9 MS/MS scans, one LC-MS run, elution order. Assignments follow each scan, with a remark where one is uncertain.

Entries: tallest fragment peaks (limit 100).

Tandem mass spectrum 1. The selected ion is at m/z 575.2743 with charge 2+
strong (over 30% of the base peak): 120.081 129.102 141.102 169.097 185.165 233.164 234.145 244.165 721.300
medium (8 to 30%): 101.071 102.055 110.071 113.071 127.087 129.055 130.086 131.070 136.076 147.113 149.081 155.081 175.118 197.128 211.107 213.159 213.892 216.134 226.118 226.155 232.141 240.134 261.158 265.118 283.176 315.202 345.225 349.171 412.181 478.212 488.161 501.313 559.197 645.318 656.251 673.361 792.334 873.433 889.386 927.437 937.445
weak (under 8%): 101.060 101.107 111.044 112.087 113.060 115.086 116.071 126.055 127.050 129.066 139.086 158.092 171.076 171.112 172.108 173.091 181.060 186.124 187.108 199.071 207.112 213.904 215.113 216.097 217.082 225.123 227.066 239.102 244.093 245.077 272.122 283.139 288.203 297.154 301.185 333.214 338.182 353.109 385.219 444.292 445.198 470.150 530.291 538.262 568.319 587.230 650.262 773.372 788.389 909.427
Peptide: FLPAAGDEN[Deamidated]SK - 99%
Source protein: 28S rRNA (cytosine-C(5))-methyltransferase (Nop2, Q922K7)
Annotation:
129.102  y1-H2O
120.081  imm F
234.145  y2
233.164  a2
721.300  y7
147.113  y1
792.334  y8
889.386  y9
240.134  internal PAA
412.181  internal PAAGD
130.086  y1-NH3
478.212  y4
261.158  b2
349.171  y3
216.134  y2-H2O
102.055  imm E
445.198  y9^2
650.262  y6
297.154  internal PAAG
101.107  imm K
244.093  internal AGD

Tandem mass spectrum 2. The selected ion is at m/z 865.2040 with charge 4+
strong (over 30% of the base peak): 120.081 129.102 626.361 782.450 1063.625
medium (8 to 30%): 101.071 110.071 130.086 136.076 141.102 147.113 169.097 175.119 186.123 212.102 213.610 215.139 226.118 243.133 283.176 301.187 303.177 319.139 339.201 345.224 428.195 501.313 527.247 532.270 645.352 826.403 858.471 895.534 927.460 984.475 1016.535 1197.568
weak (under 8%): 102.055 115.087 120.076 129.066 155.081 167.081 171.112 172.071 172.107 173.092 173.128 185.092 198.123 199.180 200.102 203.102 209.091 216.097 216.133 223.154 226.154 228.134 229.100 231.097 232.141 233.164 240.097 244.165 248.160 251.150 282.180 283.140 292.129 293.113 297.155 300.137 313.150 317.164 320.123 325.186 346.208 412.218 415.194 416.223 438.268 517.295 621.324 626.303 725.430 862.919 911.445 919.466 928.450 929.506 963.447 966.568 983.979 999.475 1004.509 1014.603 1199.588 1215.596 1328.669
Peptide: LEVSAQAAPHPESHQIAAEPMAQPALGVPLGSPR picked at isotope +1 - 90%
Source protein: DNA-binding protein REPIN1 (Repin1, Q5U4E2)
Annotation:
626.361  y6
782.450  y8
1063.625  y11
110.071  imm H
243.133  b2
101.071  imm Q
215.139  a2
428.195  internal PMAQ
895.534  y9
175.119  y1
339.201  internal PALG
1197.568  b23^2
984.475  b19^2 M+1
282.180  internal PAL
102.055  imm E
438.268  internal PALGV
200.102  y4-NH3^2
416.223  y4
966.568  y10
983.979  b19^2
929.506  y19-NH3^2
725.430  y7
1004.509  b10
911.445  b27^3
300.137  internal PMA
919.466  b18^2
297.155  internal AQP

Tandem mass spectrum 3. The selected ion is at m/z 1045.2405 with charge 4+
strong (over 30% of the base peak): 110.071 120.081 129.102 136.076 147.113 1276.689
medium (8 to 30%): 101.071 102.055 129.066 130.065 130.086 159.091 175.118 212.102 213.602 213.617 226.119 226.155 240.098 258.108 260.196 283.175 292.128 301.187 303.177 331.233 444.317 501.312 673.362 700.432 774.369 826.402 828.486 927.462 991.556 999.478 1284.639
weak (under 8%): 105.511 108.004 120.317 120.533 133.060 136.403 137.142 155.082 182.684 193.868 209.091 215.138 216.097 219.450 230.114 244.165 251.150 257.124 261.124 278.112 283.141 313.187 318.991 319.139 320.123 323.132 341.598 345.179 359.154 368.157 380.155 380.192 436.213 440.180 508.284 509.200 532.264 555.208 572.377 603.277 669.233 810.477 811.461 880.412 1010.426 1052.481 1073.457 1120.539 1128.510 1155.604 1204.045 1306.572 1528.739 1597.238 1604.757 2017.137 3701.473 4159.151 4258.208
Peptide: ELHKDVRDEESTGDESWEQTQEGDVGDLYQQQLALK picked at isotope +2 - 85%; or none of these - 15%
Source protein: Small subunit processome component 20 homolog (Utp20, Q5XG71)
Annotation:
129.102  y1-H2O
1276.689  y11
136.076  imm Y
147.113  y1
110.071  imm H
991.556  y8
331.233  y3
130.086  y1-NH3
101.071  imm Q
700.432  y6
444.317  y4
828.486  y7
159.091  imm W
102.055  a1
260.196  y2
811.461  y7-NH3
313.187  internal QLA
359.154  internal EQT
380.192  b3
572.377  y5
508.284  b4
215.138  a2

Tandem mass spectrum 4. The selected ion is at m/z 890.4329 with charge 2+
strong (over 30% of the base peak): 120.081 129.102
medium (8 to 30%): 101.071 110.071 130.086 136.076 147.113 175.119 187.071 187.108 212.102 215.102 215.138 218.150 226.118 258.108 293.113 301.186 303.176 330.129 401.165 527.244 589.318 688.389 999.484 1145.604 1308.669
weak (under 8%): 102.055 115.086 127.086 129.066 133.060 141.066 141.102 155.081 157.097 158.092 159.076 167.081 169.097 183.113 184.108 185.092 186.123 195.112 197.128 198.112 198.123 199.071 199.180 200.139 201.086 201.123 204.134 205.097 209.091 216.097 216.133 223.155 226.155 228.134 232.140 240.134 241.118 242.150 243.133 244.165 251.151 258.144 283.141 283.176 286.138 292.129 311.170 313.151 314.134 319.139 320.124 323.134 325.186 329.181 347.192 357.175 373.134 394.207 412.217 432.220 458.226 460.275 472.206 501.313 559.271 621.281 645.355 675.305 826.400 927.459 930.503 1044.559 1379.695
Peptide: DVDAAYTNK[Glutaryl]VELEAK - 90%
Source protein: Keratin, type II cytoskeletal 7 (Krt7, Q9DCV7)
Annotation:
129.102  y1-H2O
136.076  imm Y
187.108  a2
330.129  b3
147.113  y1
215.102  b2
1145.604  y9
401.165  b4
218.150  y2
589.318  y5
1308.669  y10
130.086  y1-NH3
258.108  internal DAA
688.389  y6
472.206  b5
1044.559  y8
329.181  y3-H2O
102.055  imm E
200.139  y2-H2O
460.275  y4
357.175  internal VDAA
347.192  y3
458.226  internal TNK[Glutaryl]
1379.695  y11
201.123  y2-NH3
286.138  internal VDA

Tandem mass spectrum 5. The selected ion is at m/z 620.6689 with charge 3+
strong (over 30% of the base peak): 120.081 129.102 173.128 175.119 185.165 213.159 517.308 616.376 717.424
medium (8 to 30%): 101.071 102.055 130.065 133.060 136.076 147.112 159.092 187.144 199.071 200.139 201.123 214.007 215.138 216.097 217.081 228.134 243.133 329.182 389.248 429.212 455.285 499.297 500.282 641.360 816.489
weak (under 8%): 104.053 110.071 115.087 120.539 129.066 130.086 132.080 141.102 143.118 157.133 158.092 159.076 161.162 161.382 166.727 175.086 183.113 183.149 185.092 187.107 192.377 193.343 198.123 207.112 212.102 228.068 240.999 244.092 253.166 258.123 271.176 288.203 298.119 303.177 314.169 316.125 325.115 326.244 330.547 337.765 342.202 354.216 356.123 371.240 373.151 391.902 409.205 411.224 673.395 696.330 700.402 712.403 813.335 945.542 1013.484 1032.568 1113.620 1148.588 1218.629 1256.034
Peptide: LVLEWADSEVTVQTLR picked at isotope +1 - 99%
Source protein: Probable RNA-binding protein 19 (Rbm19, Q8R3C6)
Annotation:
717.424  y6
517.308  y4
185.165  a2
616.376  y5
213.159  b2
173.128  internal VT-CO
175.119  y1
102.055  imm E
159.092  imm W
816.489  y7
389.248  y3
101.071  imm Q
201.123  internal VT
243.133  internal LE
455.285  b4
215.138  internal TL
187.144  internal TL-CO
429.212  internal LEW
500.282  y4-NH3
217.081  internal SE
228.134  internal VQ
499.297  y4-H2O
329.182  internal TVQ
200.139  internal VQ-CO
199.071  internal SE-H2O
641.360  b5
288.203  y2
183.113  internal VT-H2O
945.542  y8
1218.629  y11
1032.568  y9
712.403  b6
700.402  y6-NH3
373.151  internal WAD
326.244  b3
158.092  y1-NH3
371.240  y3-H2O
271.176  y2-NH3
342.202  internal VLE
258.123  internal WA

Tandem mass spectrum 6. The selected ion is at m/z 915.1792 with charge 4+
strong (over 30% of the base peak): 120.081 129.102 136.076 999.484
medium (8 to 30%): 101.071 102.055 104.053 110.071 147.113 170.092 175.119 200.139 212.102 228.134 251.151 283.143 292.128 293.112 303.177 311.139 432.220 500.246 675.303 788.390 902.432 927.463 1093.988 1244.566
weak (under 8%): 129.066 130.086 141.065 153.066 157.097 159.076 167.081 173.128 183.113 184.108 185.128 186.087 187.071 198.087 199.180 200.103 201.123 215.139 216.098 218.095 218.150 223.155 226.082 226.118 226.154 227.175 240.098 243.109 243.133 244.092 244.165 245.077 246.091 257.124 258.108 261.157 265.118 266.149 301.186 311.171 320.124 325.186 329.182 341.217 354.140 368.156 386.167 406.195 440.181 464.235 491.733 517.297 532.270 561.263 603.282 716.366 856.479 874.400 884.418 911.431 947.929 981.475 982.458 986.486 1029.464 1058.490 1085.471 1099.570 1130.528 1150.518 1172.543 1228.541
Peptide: no peptide assigned

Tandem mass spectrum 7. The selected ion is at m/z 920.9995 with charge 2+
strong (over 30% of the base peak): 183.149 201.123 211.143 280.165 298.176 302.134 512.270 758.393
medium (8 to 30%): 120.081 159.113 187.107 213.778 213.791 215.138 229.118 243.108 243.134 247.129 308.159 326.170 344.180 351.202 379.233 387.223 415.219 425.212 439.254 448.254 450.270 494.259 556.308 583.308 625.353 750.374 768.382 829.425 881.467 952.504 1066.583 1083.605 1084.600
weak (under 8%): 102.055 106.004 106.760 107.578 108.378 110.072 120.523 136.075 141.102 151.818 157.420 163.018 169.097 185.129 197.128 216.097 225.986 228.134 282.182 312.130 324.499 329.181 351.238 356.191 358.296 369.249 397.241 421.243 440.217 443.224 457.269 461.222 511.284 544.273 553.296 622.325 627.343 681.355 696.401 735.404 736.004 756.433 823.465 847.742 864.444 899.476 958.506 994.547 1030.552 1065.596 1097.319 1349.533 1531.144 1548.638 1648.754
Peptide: EITINQSLLAPLSVDID - 99%
Source protein: Keratin, type II cytoskeletal 7 (Krt7, Q9DCV7)
Annotation:
512.270  internal PLSVD
280.165  internal PLS-H2O
758.393  y7
298.176  internal PLS
302.134  internal SVD
229.118  y2-H2O
326.170  b3-H2O
247.129  y2
215.138  a2
881.467  b8-H2O
415.219  internal LSVD
768.382  b7-H2O
439.254  b4-H2O
344.180  b3
625.353  internal PLSVDI
829.425  y8
243.134  b2
1084.600  b10 M+1
1066.583  b10-NH3
1083.605  b10
994.547  b9-H2O
681.355  b6-H2O
899.476  b8
356.191  internal INQ
443.224  internal INQS
553.296  b5-H2O
457.269  b4
1065.596  b10-H2O
329.181  internal TIN
461.222  y4
282.182  internal LAP
102.055  a1

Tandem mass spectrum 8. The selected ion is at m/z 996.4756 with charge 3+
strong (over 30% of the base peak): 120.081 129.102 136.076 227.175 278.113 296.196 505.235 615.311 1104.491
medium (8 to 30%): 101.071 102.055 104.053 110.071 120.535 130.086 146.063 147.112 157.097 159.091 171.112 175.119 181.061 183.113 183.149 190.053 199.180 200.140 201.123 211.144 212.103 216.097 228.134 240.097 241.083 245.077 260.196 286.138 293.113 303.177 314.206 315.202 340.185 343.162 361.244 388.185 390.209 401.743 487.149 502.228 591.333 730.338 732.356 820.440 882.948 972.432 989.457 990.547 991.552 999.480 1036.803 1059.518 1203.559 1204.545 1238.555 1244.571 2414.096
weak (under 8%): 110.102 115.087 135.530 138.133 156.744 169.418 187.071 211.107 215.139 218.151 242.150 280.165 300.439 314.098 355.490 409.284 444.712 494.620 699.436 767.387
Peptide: LLSLPLEYWNQFMM[Oxidation]VDQENIDSQR picked at isotope +2 - 50%; or LLSLPLEYWNQFM[Oxidation]MVDQENIDSQR picked at isotope +2 - 30%; or none of these - 20%
Source protein: Rac GTPase-activating protein 1 (Racgap1, Q9WVM1)
Annotation, taking the likeliest candidate:
136.076  imm Y
120.081  imm F
296.196  b3-H2O
227.175  b2
1104.491  y9
505.235  y4
175.119  y1
314.206  b3
199.180  a2
303.177  y2
390.209  y3
104.053  imm M
732.356  y6
101.071  imm Q
340.185  internal PLE
102.055  imm E
972.432  y8-NH3
343.162  internal VDQ
159.091  imm W
1203.559  y10
989.457  y8
409.284  b4-H2O

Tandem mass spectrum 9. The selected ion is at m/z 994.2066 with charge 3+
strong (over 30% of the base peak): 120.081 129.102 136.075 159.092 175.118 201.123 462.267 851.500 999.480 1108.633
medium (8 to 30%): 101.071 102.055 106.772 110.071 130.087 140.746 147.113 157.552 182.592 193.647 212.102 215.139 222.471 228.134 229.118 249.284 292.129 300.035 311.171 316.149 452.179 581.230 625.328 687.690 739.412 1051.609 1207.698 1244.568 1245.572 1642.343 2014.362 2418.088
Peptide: SEVTGTKDQADLLALGTAVGSILLYSTVR picked at isotope +2 - 90%
Source protein: WD repeat-containing protein 43 (Wdr43, Q6ZQL4)
Annotation:
999.480  b10-H2O
136.075  imm Y
1108.633  y10
462.267  y4
175.118  y1
851.500  y7
625.328  y5
1207.698  y11
101.071  imm Q
1051.609  y9
102.055  imm E
228.134  internal AVG
316.149  b3

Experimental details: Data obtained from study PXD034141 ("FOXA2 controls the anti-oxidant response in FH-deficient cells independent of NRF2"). The material is from Mus musculus. Sample details: strain: Fh1-/- clone 1 cell line; material: cells; genotype: Fh1 knockout; time: 48 hours culture; extract: RIME immunoprecipitation, on-bead tryptic digest. Proteins were proteolysed with trypsin. Instrument and fragmentation method: Q Exactive HF, HCD.